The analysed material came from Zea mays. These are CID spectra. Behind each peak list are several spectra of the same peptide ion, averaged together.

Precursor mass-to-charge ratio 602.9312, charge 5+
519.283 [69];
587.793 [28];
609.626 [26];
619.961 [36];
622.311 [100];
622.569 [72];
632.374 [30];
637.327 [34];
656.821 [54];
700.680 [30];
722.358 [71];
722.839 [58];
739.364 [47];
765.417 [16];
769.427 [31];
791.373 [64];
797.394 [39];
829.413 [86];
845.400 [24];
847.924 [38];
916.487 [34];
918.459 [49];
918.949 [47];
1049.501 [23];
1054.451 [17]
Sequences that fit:
- ALVLKPPTQGAVAALHMVHC(+57.02)FHLAGFPK - very likely
Mods: carbamidomethylation on C20
Matched intensity: 42%
Bonds covered: 8 of 27
Protein match: NADP-dependent glyceraldehyde-3-phosphate dehydrogenase (GPN1, Q43272)
Order taken from the database: A1-K5, P6-V12, A13-H16, V18-C20, A24-K28
Assignments:
519.283 [69] (y5);
587.793 [28] (unknown);
609.626 [26] (unknown);
619.961 [36] (unknown);
622.311 [100] (unknown);
622.569 [72] (unknown);
632.374 [30] (y6);
637.327 [34] (unknown);
656.821 [54] (y11++);
700.680 [30] (unknown);
722.358 [71] (y12++);
722.839 [58] (unknown);
739.364 [47] (unknown);
765.417 [16] (unknown);
769.427 [31] (y7);
791.373 [64] (unknown);
797.394 [39] (unknown);
829.413 [86] (y23+++);
845.400 [24] (unknown);
847.924 [38] (unknown);
916.487 [34] (y8);
918.459 [49] (y16++);
918.949 [47] (y16++ isotope);
1049.501 [23] (unknown);
1054.451 [17] (unknown)